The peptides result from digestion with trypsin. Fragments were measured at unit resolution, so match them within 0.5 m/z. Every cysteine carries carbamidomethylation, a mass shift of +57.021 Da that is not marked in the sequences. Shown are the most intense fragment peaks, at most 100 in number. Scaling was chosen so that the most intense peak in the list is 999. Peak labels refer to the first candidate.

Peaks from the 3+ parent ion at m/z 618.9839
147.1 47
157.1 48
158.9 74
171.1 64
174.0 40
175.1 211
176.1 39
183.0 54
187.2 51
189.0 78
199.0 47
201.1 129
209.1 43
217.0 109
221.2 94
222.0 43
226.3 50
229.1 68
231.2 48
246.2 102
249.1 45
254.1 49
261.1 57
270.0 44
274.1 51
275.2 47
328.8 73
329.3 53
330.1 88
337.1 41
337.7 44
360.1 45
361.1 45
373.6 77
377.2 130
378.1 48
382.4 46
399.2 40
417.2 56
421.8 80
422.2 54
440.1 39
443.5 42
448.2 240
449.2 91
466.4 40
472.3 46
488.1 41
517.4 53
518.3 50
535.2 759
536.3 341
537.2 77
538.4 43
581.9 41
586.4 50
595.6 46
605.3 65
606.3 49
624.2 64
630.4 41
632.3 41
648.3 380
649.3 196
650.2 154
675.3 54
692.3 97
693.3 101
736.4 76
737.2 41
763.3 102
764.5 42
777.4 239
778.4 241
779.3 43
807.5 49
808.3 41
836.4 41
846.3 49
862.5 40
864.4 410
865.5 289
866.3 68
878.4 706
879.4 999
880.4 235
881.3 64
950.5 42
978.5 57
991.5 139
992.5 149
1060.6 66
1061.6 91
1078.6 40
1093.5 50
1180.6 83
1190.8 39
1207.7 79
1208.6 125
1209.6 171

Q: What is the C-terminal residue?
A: Arginine (R)

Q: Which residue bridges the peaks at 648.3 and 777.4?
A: Observed 129.1, residue mass 129.0, matched to glutamate (E).

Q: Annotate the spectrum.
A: 175.1 = y1 +R, 246.2 = y2 +A, 377.2 = y3 +M, 448.2 = y4 +A, 535.2 = y5 +S, 648.3 = y6 +L, 777.4 = y7 +E, 864.4 = y8 +S, 417.2 = b3 +RLF, 605.3 = b5 +ST, 692.3 = b6 +S, 763.3 = b7 +A, 878.4 = b8 +D, 991.5 = b9 +L, 1078.6 = b10 +S, 1207.7 = b11 +E, 360.1 = y3-NH3, 399.2 = b3-H2O, 675.3 = b6-NH3, 378.1 = y3+i, 449.2 = y4+i, 536.3 = y5+i, 649.3 = y6+i, 764.5 = b7+i, 865.5 = y8+i

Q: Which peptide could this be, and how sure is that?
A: RLFSTSADLSELSAMAR (99%)

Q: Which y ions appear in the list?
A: y1, y2, y3, y4, y5, y6, y7 and y8.

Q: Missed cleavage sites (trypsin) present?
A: Missed cleavages: 1; C-terminal to R1.

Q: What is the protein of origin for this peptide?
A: Protein Z-dependent protease inhibitor (Serpina10, Q8R121), residues 363 to 379.